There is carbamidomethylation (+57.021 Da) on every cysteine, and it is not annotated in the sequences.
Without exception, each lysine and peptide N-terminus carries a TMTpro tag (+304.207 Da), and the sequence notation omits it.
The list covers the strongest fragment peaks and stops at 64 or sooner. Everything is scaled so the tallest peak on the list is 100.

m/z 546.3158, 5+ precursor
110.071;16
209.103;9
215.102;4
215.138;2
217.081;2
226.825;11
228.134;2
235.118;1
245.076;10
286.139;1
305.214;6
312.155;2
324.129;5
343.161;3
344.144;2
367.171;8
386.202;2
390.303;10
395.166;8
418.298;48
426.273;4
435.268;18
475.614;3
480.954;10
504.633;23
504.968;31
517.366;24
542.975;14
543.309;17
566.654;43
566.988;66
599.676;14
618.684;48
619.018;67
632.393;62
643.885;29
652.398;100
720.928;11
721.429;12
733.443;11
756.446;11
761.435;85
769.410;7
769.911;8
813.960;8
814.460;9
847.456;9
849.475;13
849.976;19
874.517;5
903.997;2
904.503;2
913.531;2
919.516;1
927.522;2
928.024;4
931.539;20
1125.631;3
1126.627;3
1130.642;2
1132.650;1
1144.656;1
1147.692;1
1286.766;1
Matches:
1) IVDELGVADAHPAGARPFKR	near certain
Molecular formula: C110[13C]14H201N31[15N]4O33
Calculated monoisotopic mass: 2726.5477 Da
Mass error: -1.9 ppm
Explained intensity: 93%
Bonds covered: 12 of 19
From protein: 2-methylcitrate dehydratase (Bd2500, Q6MKA6)
Species: Bdellovibrio bacteriovorus
Stretches of unproven order: P12-R16, P17-R20
Ion assignments: 652.398 -> y_9++; 761.435 -> b_4; 619.018 -> y_15+++ iso1; 566.988 -> y_13+++ iso1; 632.393 -> b_3; 618.684 -> y_15+++; 418.298 -> b_1; 566.654 -> y_13+++; 504.968 -> y_11+++ iso1; 643.885 -> y_9-NH3++; 517.366 -> b_2; 504.633 -> y_11+++; 931.539 -> b_6; 849.976 -> y_13++ iso1; 435.268 -> y_9+++; 543.309 -> y_12+++ iso1; 110.071 -> imm. H; 542.975 -> y_12+++; 599.676 -> y_14+++; 849.475 -> y_13++; 721.429 -> y_10++ iso1; 720.928 -> y_10++; 733.443 -> a_4; 756.446 -> y_11++; 480.954 -> y_10+++; 390.303 -> a_1; 245.076 -> int(DE); 814.460 -> y_12++ iso1; 209.103 -> int(AH); 813.960 -> y_12++; 395.166 -> int(ADAH); 305.214 -> intact tag; 874.517 -> b_5; 324.129 -> int(DAH); 426.273 -> y_4++; 215.102 -> int(VD); 928.024 -> y_15++ iso1; 343.161 -> int(GVAD); 228.134 -> int(GVA); 927.522 -> y_15++; 913.531 -> b_6-H2O; 217.081 -> int(DE-CO); 344.144 -> int(VDE); 235.118 -> int(HP); 286.139 -> int(VAD); 1286.766 -> y_9-NH3

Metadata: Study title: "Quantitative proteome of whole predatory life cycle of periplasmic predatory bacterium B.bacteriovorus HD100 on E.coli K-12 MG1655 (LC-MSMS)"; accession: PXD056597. Sampled organism(s): Bdellovibrio bacteriovorus HD100. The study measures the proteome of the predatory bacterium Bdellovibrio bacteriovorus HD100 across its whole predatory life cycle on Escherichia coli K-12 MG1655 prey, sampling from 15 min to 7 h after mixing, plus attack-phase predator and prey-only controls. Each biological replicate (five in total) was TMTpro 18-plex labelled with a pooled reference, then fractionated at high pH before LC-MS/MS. The sample: strain: HD100 and K-12 MG1655; material: cell pellet; genotype: wild type; medium: Ca/HEPES buffer. Proteins were digested with trypsin. What were the spectra measured on? Orbitrap Fusion Lumos.